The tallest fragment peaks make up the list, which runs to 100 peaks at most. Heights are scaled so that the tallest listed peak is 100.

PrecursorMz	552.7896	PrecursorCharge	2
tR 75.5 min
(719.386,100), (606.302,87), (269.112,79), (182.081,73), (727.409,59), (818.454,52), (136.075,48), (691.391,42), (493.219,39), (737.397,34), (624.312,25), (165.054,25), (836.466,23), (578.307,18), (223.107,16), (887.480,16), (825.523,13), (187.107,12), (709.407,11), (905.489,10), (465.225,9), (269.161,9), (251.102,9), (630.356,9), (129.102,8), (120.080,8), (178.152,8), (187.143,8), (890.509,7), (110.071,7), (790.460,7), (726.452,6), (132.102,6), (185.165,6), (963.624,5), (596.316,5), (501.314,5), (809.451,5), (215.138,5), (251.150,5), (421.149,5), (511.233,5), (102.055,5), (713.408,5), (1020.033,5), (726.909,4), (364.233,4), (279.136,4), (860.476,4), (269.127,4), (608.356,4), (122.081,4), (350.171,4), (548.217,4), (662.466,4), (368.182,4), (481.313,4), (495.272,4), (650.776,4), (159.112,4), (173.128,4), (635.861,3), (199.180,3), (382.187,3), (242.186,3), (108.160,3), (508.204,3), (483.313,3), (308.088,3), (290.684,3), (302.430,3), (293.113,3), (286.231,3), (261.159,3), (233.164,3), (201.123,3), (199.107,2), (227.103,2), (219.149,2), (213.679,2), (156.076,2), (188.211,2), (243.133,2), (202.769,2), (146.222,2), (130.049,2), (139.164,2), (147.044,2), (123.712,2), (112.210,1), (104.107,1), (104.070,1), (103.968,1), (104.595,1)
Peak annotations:
719.386,b(6)-H2O
606.302,b(5)-H2O
269.112,y(2)
182.081,y(1)
818.454,b(7)-H2O
136.075,immonium Y
493.219,b(4)-H2O
737.397,b(6)
624.312,b(5)
836.466,b(7)
187.107,int VS
709.407,a(6)
905.489,b(8)-H2O
251.102,y(2)-H2O
120.080,immonium F
110.071,immonium H
596.316,a(5)
251.150,int HL
511.233,b(4)
102.055,a(1)
713.408,y(6)-H2O
364.233,int HLI
860.476,y(7)-H2O
608.356,int PFHLI
350.171,y(3)-H2O
368.182,y(3)
495.272,int PFHL
159.112,int VS-CO
382.187,int PFH
199.107,a(2)
227.103,b(2)
Top candidate: EPFHLIVSY
Assignment confidence: almost certain
Formula: C54H77N11O14; Monoisotopic mass: 1103.5651 Da; Mass error: -0.5 ppm; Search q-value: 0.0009; Protein match: Fc receptor-like A (FCRLA, Q7L513); Measured neutral mass: 1103.565 Da

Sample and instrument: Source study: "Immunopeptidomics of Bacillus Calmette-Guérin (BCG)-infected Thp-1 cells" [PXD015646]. Recorded for this sample: organism: Homo sapiens infected with Mycobacterium bovis BCG; strain: THP-1; material: macrophage-like cells (PMA-differentiated); treatment: infection with BCG-GFP; extract: HLA class I-bound peptides (W6/32 immunoprecipitation); fraction: pooled odd HPLC fractions. The peptides were not produced by a protease digestion step. Mass spectrometer: Orbitrap Fusion Lumos.